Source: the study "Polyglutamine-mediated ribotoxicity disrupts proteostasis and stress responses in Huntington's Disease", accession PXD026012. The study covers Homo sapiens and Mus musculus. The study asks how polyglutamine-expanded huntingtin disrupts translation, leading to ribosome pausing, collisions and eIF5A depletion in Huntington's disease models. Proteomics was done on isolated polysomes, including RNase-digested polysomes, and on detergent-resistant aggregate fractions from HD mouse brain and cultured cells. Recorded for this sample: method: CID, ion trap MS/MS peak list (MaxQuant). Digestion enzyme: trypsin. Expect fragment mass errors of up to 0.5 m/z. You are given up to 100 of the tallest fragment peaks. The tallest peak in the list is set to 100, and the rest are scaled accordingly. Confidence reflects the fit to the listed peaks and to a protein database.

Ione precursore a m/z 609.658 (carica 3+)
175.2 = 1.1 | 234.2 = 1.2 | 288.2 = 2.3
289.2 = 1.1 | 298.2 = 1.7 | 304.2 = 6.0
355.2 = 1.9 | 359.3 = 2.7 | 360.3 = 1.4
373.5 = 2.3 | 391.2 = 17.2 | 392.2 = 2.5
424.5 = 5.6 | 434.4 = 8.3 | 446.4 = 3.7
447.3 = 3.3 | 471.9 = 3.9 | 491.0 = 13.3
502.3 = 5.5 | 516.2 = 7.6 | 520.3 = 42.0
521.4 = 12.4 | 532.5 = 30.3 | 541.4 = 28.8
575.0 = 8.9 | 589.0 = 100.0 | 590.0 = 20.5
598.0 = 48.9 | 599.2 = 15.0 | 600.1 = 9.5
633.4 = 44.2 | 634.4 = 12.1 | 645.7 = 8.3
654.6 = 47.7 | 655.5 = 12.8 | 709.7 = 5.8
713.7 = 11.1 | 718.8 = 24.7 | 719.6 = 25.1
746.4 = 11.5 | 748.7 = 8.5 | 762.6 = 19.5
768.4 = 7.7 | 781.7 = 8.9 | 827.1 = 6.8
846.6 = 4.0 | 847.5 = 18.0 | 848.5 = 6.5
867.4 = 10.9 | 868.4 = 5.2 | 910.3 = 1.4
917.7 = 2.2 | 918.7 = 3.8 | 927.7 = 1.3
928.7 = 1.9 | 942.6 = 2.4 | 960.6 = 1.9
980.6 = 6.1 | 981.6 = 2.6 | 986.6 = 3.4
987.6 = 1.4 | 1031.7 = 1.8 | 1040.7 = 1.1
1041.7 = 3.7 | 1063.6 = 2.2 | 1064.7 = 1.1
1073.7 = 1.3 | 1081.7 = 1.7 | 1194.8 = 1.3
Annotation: 589.0 = b11-H2O++ | 598.0 = b11++ | 654.6 = b12++ | 633.4 = y5 | 520.3 = y4 | 532.5 = b10-H2O++ | 541.4 = b10++ | 718.8 = b13++ | 762.6 = b14++ | 847.5 = y7 | 391.2 = y3 | 491.0 = b9++ | 521.4 = y4 isotope | 634.4 = y5 isotope | 746.4 = y6 | 867.4 = b8 | 434.4 = b8++ | 768.4 = b7 | 827.1 = b15++ | 848.5 = y7 isotope | 980.6 = b9 | 304.2 = y2 | 424.5 = y7++ | 502.3 = y4-H2O | 868.4 = b8 isotope | 471.9 = y8-H2O++ | 1041.7 = y9-H2O | 981.6 = b9 isotope | 392.2 = y3 isotope | 942.6 = y8-H2O | 1063.6 = b10-H2O | 960.6 = y8 | 1081.7 = b10 | 1064.7 = b10-H2O isotope
Assignment: (cam)-GPVREGDVLTLLESER (tentative, 55%) or GPVRE(cam)GDVLTLLESER (speculative, 10%) or GPVREGD(cam)VLTLLESER (speculative, 10%)
Neutral mass: 1825.952 Da